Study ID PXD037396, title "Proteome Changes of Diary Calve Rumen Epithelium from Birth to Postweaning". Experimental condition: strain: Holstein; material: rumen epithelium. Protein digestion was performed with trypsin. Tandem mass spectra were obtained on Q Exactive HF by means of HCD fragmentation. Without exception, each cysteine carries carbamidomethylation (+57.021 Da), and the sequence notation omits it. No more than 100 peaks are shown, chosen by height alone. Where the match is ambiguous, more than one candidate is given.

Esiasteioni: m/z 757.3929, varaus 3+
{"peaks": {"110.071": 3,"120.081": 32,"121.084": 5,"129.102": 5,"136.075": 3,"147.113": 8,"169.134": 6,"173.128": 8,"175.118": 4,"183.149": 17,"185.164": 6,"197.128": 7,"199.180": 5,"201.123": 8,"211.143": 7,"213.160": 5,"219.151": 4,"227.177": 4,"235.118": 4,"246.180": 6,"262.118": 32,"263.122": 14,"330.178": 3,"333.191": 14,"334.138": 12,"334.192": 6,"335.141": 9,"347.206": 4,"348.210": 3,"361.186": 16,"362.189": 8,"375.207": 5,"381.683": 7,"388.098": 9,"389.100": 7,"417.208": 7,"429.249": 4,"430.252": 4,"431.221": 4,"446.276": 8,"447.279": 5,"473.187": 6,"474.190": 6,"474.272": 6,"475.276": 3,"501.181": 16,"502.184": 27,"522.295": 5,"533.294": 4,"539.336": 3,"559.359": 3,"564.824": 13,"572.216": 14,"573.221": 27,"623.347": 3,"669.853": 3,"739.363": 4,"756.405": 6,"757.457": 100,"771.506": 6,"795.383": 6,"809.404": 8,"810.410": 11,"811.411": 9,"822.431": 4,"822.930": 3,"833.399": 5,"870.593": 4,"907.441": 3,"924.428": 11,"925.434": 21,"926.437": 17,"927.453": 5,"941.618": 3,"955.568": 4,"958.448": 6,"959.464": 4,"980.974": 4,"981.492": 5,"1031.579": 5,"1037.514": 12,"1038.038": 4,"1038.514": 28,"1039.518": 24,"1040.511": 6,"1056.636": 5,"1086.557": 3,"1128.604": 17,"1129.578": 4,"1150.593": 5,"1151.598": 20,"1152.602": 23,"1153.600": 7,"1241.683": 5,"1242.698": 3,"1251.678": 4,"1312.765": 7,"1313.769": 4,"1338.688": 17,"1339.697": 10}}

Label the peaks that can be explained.
147.11: y1 +K, 533.29: y5, 795.38: y7 +FD, 958.45: y8 +Y, 1338.69: y12, 669.85: y12++, 822.43: y15++ +PHA, 980.97: y18++ +ADM, 1037.51: y19++ +L, 197.13: b2 +VP, 431.22: b8++, 129.10: y1-H2O, 169.13: a2, 110.07: imm(H), 120.08: imm(F), 136.08: imm(Y), 121.08: imm(F) M+1, 822.93: y15++ M+1, 1339.70: y12 M+1

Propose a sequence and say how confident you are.
VPLADMPHAPIGLYFDTVADK (confidence 99%)